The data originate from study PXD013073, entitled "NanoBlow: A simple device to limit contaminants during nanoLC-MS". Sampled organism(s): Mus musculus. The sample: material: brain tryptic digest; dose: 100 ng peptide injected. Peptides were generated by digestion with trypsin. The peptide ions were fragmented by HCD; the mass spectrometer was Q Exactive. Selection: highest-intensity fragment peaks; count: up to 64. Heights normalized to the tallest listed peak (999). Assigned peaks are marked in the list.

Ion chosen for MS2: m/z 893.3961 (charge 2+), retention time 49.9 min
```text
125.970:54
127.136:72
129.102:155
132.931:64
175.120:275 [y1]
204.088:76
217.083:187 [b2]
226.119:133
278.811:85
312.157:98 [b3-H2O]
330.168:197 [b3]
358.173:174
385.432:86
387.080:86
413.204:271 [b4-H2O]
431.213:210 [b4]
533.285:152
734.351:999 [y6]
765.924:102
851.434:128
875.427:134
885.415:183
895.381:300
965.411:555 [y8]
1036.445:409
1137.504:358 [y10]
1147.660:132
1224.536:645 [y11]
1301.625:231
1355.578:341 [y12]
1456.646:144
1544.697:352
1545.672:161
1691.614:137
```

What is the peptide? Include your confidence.
TDLTMSTAAC[+57.0215]PPSYDR
ID confidence: 0.99
Alternative assignments: none in contention

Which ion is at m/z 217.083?
The m/z 217.083 peak is b2, meaning the first 2 residues (TD), charge 1+.

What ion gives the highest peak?
Ion y6 is the peak at m/z 734.351: the last 6 residues (PPSYDR), charge 1+.